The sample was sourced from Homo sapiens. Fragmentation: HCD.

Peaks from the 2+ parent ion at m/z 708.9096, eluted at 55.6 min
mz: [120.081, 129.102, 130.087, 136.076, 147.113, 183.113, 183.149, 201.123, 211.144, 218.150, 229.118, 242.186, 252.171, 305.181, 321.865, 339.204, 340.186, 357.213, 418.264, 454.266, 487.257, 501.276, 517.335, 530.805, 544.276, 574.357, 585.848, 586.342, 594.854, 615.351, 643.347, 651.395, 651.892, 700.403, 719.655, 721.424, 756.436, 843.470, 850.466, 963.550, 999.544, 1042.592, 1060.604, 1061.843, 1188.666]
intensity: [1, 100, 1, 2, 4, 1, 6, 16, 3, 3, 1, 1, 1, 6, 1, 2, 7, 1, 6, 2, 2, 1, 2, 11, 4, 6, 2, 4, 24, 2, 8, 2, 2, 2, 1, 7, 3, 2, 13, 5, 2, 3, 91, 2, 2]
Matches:
- DIKPIEFGVLSAK	0.99
PTMs: none
Calculated monoisotopic mass: 1415.8024 Da
Precursor mass error: +1.6 ppm
Matched intensity: 95%
Source protein: Synaptotagmin-17 (SYT17, Q9BSW7)
Residues: 123-135
Protein's organism: Homo sapiens
Residues whose order the peaks leave open: none
Fragment annotation: 147.113 = y1, 218.150 = y2, 305.181 = y3, 418.264 = y4, 517.335 = y5, 574.357 = y6, 721.424 = y7, 850.466 = y8, 963.550 = y9, 1060.604 = y10, 530.805 = y10(2+), 594.854 = y11(2+), 651.395 = y12(2+), 229.118 = b2, 357.213 = b3, 454.266 = b4, 999.544 = b9, 129.102 = y1-H2O, 130.087 = y1-NH3, 1042.592 = y10-H2O, 585.848 = y11-H2O(2+), 586.342 = y11-NH3(2+), 339.204 = b3-H2O, 340.186 = b3-NH3, 201.123 = a2, 183.149 = PI-CO internal, 211.144 = PI internal, 242.186 = IK internal, 487.257 = PIEF internal, 544.276 = PIEFG internal, 643.347 = PIEFGV internal, 120.081 = Imm-F, 651.892 = y12(2+) 13C